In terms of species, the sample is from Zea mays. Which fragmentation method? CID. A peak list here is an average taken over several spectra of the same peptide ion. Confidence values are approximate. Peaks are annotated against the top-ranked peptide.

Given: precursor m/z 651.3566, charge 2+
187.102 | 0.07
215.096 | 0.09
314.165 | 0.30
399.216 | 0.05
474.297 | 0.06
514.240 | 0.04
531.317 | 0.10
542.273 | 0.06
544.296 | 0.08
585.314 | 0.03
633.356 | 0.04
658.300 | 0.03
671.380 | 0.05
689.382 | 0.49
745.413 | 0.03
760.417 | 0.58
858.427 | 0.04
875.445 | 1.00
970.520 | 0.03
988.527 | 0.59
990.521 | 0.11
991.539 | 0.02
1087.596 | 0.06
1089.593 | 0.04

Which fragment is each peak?
187.102: a2; 215.096: b2; 314.165: b3; 399.216: internal VLDA; 474.297: y4; 531.317: y5; 542.273: b5; 544.296: y11^2; 585.314: y12-NH3^2; 671.380: y7-H2O; 689.382: y7; 760.417: y8; 858.427: y9-NH3; 875.445: y9; 970.520: y10-H2O; 988.527: y10; 1087.596: y11

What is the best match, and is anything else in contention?
DVVLDAGTGLSVR, very high, 99%

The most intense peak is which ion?
Ion: y9. m/z: 875.445. Corresponds to the last 9 residues (DAGTGLSVR), charge 1+.